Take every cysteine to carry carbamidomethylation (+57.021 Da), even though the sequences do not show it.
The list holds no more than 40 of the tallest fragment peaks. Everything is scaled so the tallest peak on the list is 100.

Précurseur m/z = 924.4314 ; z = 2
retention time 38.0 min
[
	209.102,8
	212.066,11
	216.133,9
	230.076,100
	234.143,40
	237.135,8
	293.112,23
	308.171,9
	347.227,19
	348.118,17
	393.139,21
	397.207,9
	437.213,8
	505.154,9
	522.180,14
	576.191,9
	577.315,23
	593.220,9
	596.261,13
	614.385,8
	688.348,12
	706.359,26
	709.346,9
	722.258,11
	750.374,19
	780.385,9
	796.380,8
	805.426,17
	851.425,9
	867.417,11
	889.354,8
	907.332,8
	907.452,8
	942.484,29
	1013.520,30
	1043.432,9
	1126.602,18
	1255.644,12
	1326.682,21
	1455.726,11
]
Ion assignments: {"209.10": "int AH", "212.07": "b2-H2O", "216.13": "y2-H2O", "230.08": "b2", "234.14": "y2", "237.14": "int HV", "293.11": "int YE", "308.17": "int AHV", "347.23": "y3", "393.14": "b3", "437.21": "int AHVE", "505.15": "b4-NH3", "522.18": "b4", "576.19": "b5-NH3", "577.32": "y5", "593.22": "b5", "688.35": "y6-H2O", "706.36": "y6", "722.26": "b6", "805.43": "y7", "889.35": "b8-NH3", "942.48": "y8", "1013.52": "y9", "1043.43": "b9", "1126.60": "y10", "1255.64": "y11", "1326.68": "y12", "1455.73": "y13"}
Best candidate: DNYEAELAHVETELSK
ID confidence: almost certain
Mods: none | Chemical formula: C79H122N20O31 | Monoisotopic mass: 1846.8585 Da | Precursor mass error: -5.5 ppm | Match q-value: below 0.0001 | Species: Flavobacterium johnsoniae | Neutral mass: 1846.848 Da

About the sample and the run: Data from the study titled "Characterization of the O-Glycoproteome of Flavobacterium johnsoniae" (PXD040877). The specimen is from Flavobacterium johnsoniae UW101. Sample details: strain: UW101; material: soluble fraction; extract: SDS-PAGE gel bands, trypsin digest. Protease for the digest: trypsin. The instrument used was Orbitrap Fusion Lumos.